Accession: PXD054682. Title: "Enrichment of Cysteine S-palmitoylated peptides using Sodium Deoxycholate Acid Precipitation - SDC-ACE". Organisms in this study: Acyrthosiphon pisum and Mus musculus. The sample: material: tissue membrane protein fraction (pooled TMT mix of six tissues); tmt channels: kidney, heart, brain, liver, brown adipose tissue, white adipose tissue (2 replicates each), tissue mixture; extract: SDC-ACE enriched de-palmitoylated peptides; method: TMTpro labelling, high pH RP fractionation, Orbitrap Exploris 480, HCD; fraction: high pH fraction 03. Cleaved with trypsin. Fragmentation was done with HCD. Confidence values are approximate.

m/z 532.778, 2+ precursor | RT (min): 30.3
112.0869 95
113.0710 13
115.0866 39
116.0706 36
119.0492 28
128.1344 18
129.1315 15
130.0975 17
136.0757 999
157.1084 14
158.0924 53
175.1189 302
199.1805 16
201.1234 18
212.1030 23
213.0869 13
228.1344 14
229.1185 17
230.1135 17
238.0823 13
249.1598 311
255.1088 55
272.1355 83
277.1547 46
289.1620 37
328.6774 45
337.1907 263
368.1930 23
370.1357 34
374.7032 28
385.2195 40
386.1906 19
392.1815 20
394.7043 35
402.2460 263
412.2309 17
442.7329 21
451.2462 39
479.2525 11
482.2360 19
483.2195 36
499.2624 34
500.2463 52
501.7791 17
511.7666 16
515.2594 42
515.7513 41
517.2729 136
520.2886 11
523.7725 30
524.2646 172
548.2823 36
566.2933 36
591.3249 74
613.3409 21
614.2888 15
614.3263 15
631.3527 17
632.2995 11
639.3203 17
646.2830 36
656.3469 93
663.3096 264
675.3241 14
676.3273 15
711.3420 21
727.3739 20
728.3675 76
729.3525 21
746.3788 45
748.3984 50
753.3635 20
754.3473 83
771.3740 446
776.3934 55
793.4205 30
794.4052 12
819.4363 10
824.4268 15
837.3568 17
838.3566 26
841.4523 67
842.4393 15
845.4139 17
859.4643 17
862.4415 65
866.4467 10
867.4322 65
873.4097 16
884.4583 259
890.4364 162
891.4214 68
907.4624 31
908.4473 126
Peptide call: YLDRDLNR - 0.99
Backbone bonds with an ion: 7 of 7
Stretches of unproven order: none
Annotation: y1 +R at 175.1189 | y2 +N at 289.1620 | y3 +L at 402.2460 | y4 +D at 517.2729 | y5++ +R at 337.1907 | y6++ +D at 394.7043 | y7++ +L at 451.2462 | b2 +YL at 277.1547 | b3 +D at 392.1815 | b4 +R at 548.2823 | b5 +D at 663.3096 | b6 +L at 776.3934 | b7 +N at 890.4364 | y1-H2O at 157.1084 | y1-NH3 at 158.0924 | y2-NH3 at 272.1355 | y3-NH3 at 385.2195 | y4-H2O at 499.2624 | y4-NH3 at 500.2463 | y5-NH3 at 656.3469 | y5-NH3++ at 328.6774 | y6-NH3 at 771.3740 | y6-NH3++ at 386.1906 | y7-NH3 at 884.4583 | y7-NH3++ at 442.7329 | b5-NH3 at 646.2830 | b7-NH3 at 873.4097 | a2 at 249.1598 | a4 at 520.2886 | a6 at 748.3984 | a7 at 862.4415 | parent-H2O++ at 523.7725 | parent-NH3++ at 524.2646 | int(LD-CO) at 201.1234 | int(LN) at 228.1344 | int(LD) at 229.1185 | immonium R-NH3 at 112.0869 | immonium Y at 136.0757